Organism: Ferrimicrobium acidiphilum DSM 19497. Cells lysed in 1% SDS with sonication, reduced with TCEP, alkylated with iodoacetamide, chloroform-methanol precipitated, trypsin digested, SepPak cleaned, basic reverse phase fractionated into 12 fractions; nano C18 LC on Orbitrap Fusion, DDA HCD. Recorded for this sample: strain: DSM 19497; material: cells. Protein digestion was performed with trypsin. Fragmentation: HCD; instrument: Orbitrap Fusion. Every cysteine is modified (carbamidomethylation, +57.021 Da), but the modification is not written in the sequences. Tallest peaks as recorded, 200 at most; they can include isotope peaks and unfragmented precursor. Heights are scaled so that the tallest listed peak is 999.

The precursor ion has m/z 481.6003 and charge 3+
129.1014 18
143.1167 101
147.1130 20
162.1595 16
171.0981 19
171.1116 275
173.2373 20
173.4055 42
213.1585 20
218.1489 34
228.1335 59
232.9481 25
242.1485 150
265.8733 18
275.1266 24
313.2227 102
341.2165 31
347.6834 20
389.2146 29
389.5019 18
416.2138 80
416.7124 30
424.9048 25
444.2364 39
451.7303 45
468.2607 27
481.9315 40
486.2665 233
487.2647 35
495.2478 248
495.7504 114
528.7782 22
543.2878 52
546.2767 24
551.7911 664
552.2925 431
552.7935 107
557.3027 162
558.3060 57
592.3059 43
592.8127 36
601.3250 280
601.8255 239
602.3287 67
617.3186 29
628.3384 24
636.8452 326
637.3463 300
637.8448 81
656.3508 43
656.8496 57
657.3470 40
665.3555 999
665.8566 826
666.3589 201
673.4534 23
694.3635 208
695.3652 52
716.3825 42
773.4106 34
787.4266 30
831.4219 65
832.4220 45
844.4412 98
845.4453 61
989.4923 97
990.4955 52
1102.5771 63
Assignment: LGAVLSAHHAPGNAK (confidence 0.99)
PTMs: none | Theoretical neutral mass: 1441.7790 Da | Explained intensity: 90% | Backbone bonds with an ion: 13 of 14 | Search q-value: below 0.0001 | Neutral mass: 1441.779 Da | Cleavage: one end was not made by the enzyme
Labelled peaks: 129.10 (y1-H2O), 143.12 (a2), 147.11 (y1), 171.11 (b2), 213.16 (VL internal), 218.15 (y2), 228.13 (GAV internal), 242.15 (b3), 275.13 (HH internal), 313.22 (a4), 341.22 (b4), 347.68 (y7²⁺), 389.21 (y4), 416.21 (y8²⁺), 416.71 (y8²⁺+i), 451.73 (y9²⁺), 486.27 (y5), 495.25 (y10²⁺), 495.75 (y10²⁺+i), 551.79 (y11²⁺), 552.29 (y11²⁺+i), 552.79 (y11²⁺+2i), 557.30 (y6), 558.31 (y6+i), 601.33 (y12²⁺), 601.83 (y12²⁺+i), 602.33 (y12²⁺+2i), 628.34 (y13-NH3²⁺), 636.85 (y13²⁺), 637.35 (y13²⁺+i), 637.84 (y13²⁺+2i), 656.35 (y14-H2O²⁺), 656.85 (y14-NH3²⁺), 657.35 (y14-NH3²⁺+i), 665.36 (y14²⁺), 665.86 (y14²⁺+i), 666.36 (y14²⁺+2i), 694.36 (y7), 695.37 (y7+i), 831.42 (y8), 832.42 (y8+i), 989.49 (y10), 990.50 (y10+i), 1102.58 (y11)